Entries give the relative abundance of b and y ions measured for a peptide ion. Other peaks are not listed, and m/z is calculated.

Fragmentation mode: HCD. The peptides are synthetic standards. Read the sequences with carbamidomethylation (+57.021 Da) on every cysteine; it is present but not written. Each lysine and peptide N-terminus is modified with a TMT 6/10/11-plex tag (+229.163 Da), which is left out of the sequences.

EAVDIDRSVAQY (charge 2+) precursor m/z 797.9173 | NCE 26
m/z 310.1397, intensità 60 y2
m/z 359.2128, intensità 230 b1
m/z 381.1768, intensità 40 y3
m/z 430.2499, intensità 110 b2
m/z 514.7823, intensità 100 b7(2+)
m/z 529.3184, intensità 190 b3
m/z 558.2983, intensità 70 b8(2+)
m/z 607.8326, intensità 150 b9(2+)
m/z 643.3511, intensità 150 b10(2+)
m/z 644.3453, intensità 789 b4
m/z 707.3804, intensità 999 b11(2+)
m/z 723.3784, intensità 629 y6
m/z 757.4293, intensità 120 b5
m/z 838.4053, intensità 90 y7
m/z 872.4563, intensità 589 b6
m/z 951.4894, intensità 929 y8
m/z 1066.5164, intensità 280 y9
m/z 1165.5848, intensità 170 y10
m/z 1214.6578, intensità 80 b9
m/z 1236.6219, intensità 390 y11
m/z 1285.6949, intensità 90 b10

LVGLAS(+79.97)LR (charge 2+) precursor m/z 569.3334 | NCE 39
m/z 175.1190, intensità 999 y1
m/z 288.2030, intensità 410 y2
m/z 343.2543, intensità 779 b1
m/z 442.3227, intensità 420 b2
m/z 499.3441, intensità 480 b3
m/z 612.4282, intensità 539 b4
m/z 683.4653, intensità 150 b5

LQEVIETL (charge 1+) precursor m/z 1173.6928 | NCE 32
m/z 233.1496, intensità 10 y2
m/z 343.2543, intensità 290 b1
m/z 471.3128, intensità 310 b2
m/z 600.3555, intensità 959 b3
m/z 699.4238, intensità 999 b4
m/z 812.5079, intensità 539 b5
m/z 941.5505, intensità 519 b6
m/z 1042.5981, intensità 180 b7

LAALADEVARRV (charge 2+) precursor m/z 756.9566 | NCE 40
m/z 274.1874, intensità 295 y2
m/z 343.2543, intensità 982 b1
m/z 365.2219, intensità 49 y6(2+)
m/z 414.2914, intensità 720 b2
m/z 430.2885, intensità 49 y3
m/z 485.3285, intensità 753 b3
m/z 501.3256, intensità 65 y4
m/z 598.4125, intensità 442 b4
m/z 600.3940, intensità 115 y5
m/z 620.3666, intensità 279 b10(2+)
m/z 669.4497, intensità 213 b5
m/z 698.4171, intensità 884 b11(2+)
m/z 729.4366, intensità 606 y6
m/z 784.4766, intensità 999 b6
m/z 844.4636, intensità 33 y7
m/z 913.5192, intensità 377 b7
m/z 915.5007, intensità 65 y8
m/z 1012.5876, intensità 213 b8
m/z 1028.5847, intensità 65 y9
m/z 1083.6248, intensità 164 b9
m/z 1099.6218, intensità 98 y10
m/z 1170.6589, intensità 164 y11
m/z 1239.7258, intensità 164 b10

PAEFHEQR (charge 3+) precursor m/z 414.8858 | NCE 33
m/z 175.1190, intensità 450 y1
m/z 285.1432, intensità 639 y4(2+)
m/z 303.1775, intensità 430 y2
m/z 358.6774, intensità 240 y5(2+)
m/z 398.2601, intensità 340 b2
m/z 406.2186, intensità 180 b5(2+)
m/z 432.2201, intensità 699 y3
m/z 470.7399, intensità 70 b6(2+)
m/z 527.3027, intensità 999 b3
m/z 569.2791, intensità 390 y4
m/z 674.3711, intensità 410 b4
m/z 716.3475, intensità 120 y5
m/z 845.3900, intensità 40 y6
m/z 916.4272, intensità 80 y7

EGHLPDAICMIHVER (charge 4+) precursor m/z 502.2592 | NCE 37
m/z 175.1190, intensità 220 y1
m/z 270.6481, intensità 110 y4(2+)
m/z 277.1502, intensità 380 b3(2+)
m/z 304.1616, intensità 90 y2
m/z 327.1901, intensità 20 y5(2+)
m/z 333.6923, intensità 40 b4(2+)
m/z 359.2128, intensità 80 b1
m/z 403.2299, intensità 190 y3
m/z 416.2343, intensità 360 b2
m/z 439.7321, intensità 100 b6(2+)
m/z 447.5532, intensità 80 y11(3+)
m/z 472.7257, intensità 120 y7(2+)
m/z 475.2507, intensità 230 b7(2+)
m/z 485.2479, intensità 10 y12(3+)
m/z 529.2677, intensità 40 y8(2+)
m/z 531.7927, intensità 100 b8(2+)
m/z 540.2889, intensità 470 y4
m/z 553.2932, intensità 999 b3
m/z 564.7863, intensità 50 y9(2+)
m/z 611.8080, intensità 40 b9(2+)
m/z 622.2997, intensità 50 y10(2+)
m/z 653.3729, intensità 210 y5
m/z 666.3773, intensità 180 b4
m/z 670.8261, intensità 60 y11(2+)
m/z 784.4134, intensità 220 y6
m/z 944.4441, intensità 490 y7
m/z 949.4941, intensità 10 b7
m/z 1057.5281, intensità 100 y8
m/z 1128.5652, intensità 80 y9
m/z 1243.5922, intensità 90 y10

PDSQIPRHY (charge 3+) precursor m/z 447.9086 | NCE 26
m/z 182.0812, intensità 150 y1
m/z 286.6506, intensità 200 y4(2+)
m/z 319.1401, intensità 30 y2
m/z 343.1927, intensità 30 y5(2+)
m/z 442.2499, intensità 310 b2
m/z 450.7379, intensità 90 y7(2+)
m/z 475.2412, intensità 20 y3
m/z 512.2928, intensità 90 b7(2+)
m/z 529.2819, intensità 110 b3
m/z 572.2939, intensità 999 y4
m/z 580.8223, intensità 250 b8(2+)
m/z 657.3405, intensità 609 b4
m/z 685.3780, intensità 70 y5
m/z 770.4246, intensità 60 b5

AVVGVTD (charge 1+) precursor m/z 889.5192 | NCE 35
m/z 235.0925, intensità 30 y2
m/z 301.2073, intensità 470 b1
m/z 400.2757, intensità 999 b2
m/z 499.3441, intensità 769 b3
m/z 556.3656, intensità 749 b4
m/z 589.3192, intensità 20 y6
m/z 655.4340, intensità 769 b5
m/z 756.4817, intensità 290 b6

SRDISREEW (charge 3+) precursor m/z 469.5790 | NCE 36
m/z 205.0972, intensità 180 y1
m/z 237.1553, intensità 50 b2(2+)
m/z 294.6688, intensità 999 b3(2+)
m/z 351.2108, intensità 30 b4(2+)
m/z 394.7268, intensità 60 b5(2+)
m/z 588.3303, intensità 80 b3
m/z 601.8200, intensità 60 b8(2+)
m/z 619.2834, intensità 50 y4
m/z 706.3155, intensità 300 y5
m/z 788.4464, intensità 40 b5
m/z 819.3995, intensità 390 y6
m/z 934.4265, intensità 50 y7

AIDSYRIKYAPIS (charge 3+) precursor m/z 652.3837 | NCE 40
m/z 106.0499, intensità 40 y1
m/z 219.1339, intensità 80 y2
m/z 301.2073, intensità 430 b1
m/z 316.1867, intensità 330 y3
m/z 414.2914, intensità 200 b2
m/z 454.2762, intensità 30 y6(2+)
m/z 468.2610, intensità 160 b6(2+)
m/z 510.8182, intensità 20 y7(2+)
m/z 524.8030, intensità 10 b7(2+)
m/z 529.3184, intensità 999 b3
m/z 588.8687, intensità 40 y8(2+)
m/z 616.3503, intensità 330 b4
m/z 670.4004, intensità 100 y9(2+)
m/z 703.4320, intensità 50 b8(2+)
m/z 713.9164, intensità 380 y10(2+)
m/z 779.4137, intensità 90 b5
m/z 784.9637, intensità 100 b9(2+)
m/z 820.4822, intensità 80 b10(2+)
m/z 827.9719, intensità 50 y12(2+)
m/z 869.0086, intensità 20 b11(2+)
m/z 907.5450, intensità 40 y6
m/z 1020.6291, intensità 40 y7
m/z 1048.5989, intensità 40 b7

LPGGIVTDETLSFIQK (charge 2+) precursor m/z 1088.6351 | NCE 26
m/z 343.2543, intensità 999 b1
m/z 376.2757, intensità 170 y1
m/z 440.3070, intensità 20 b2
m/z 497.3285, intensità 30 b3
m/z 504.3343, intensità 160 y2
m/z 554.3500, intensità 30 b4
m/z 617.4184, intensità 100 y3
m/z 667.4340, intensità 100 b5
m/z 764.4868, intensità 70 y4
m/z 766.5024, intensità 120 b6
m/z 851.5188, intensità 100 y5
m/z 867.5501, intensità 40 b7
m/z 917.5116, intensità 699 y15(2+)
m/z 964.6029, intensità 40 y6
m/z 982.5771, intensità 170 b8
m/z 1065.6505, intensità 70 y7
m/z 1111.6196, intensità 30 b9
m/z 1194.6931, intensità 130 y8
m/z 1212.6674, intensità 20 b10
m/z 1309.7201, intensità 30 y9
m/z 1325.7513, intensità 30 b11
m/z 1410.7678, intensità 40 y10
m/z 1412.7834, intensità 10 b12
m/z 1509.8362, intensità 20 y11
m/z 1834.0160, intensità 50 y15

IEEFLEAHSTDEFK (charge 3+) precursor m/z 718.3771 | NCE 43
m/z 343.2543, intensità 230 b1
m/z 376.2757, intensità 440 y1
m/z 472.2969, intensità 300 b2
m/z 523.3442, intensità 360 y2
m/z 546.7798, intensità 30 y7(2+)
m/z 599.8189, intensità 30 b8(2+)
m/z 601.3395, intensità 839 b3
m/z 643.3349, intensità 30 b9(2+)
m/z 652.3867, intensità 340 y3
m/z 748.4079, intensità 999 b4
m/z 751.3723, intensità 30 b11(2+)
m/z 767.4137, intensità 180 y4
m/z 861.4919, intensità 500 b5
m/z 868.4614, intensità 230 y5
m/z 955.4934, intensità 340 y6
m/z 990.5345, intensità 619 b6
m/z 1061.5717, intensità 250 b7
m/z 1092.5522, intensità 30 y7
m/z 1163.5895, intensità 20 y8

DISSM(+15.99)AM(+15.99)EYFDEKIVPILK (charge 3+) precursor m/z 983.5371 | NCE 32
m/z 345.1971, intensità 110 b1
m/z 376.2757, intensità 160 y1
m/z 458.2812, intensità 90 b2
m/z 489.3598, intensità 80 y2
m/z 545.3132, intensità 40 b3
m/z 632.3453, intensità 30 b4
m/z 634.9572, intensità 140 y7(2+)
m/z 699.4966, intensità 999 y4
m/z 756.9919, intensità 70 y9(2+)
m/z 779.3807, intensità 20 b5
m/z 798.5651, intensità 160 y5
m/z 830.5261, intensità 20 y10(2+)
m/z 850.4178, intensità 30 b6
m/z 911.6491, intensità 50 y6
m/z 912.0578, intensità 50 y11(2+)
m/z 976.5791, intensità 30 y12(2+)
m/z 1019.4811, intensità 40 b13(2+)
m/z 1076.0232, intensità 60 b14(2+)
m/z 1085.6154, intensità 40 y14(2+)
m/z 1125.5574, intensità 110 b15(2+)

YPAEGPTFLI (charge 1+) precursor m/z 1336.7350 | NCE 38
m/z 245.1860, intensità 20 y2
m/z 393.2336, intensità 999 b1
m/z 490.2863, intensità 150 b2
m/z 561.3234, intensità 250 b3
m/z 590.3548, intensità 20 y5
m/z 690.3660, intensità 390 b4
m/z 747.3875, intensità 180 b5
m/z 944.5088, intensità 20 y9
m/z 945.4879, intensità 90 b7
m/z 1092.5563, intensità 50 b8
m/z 1205.6404, intensità 20 b9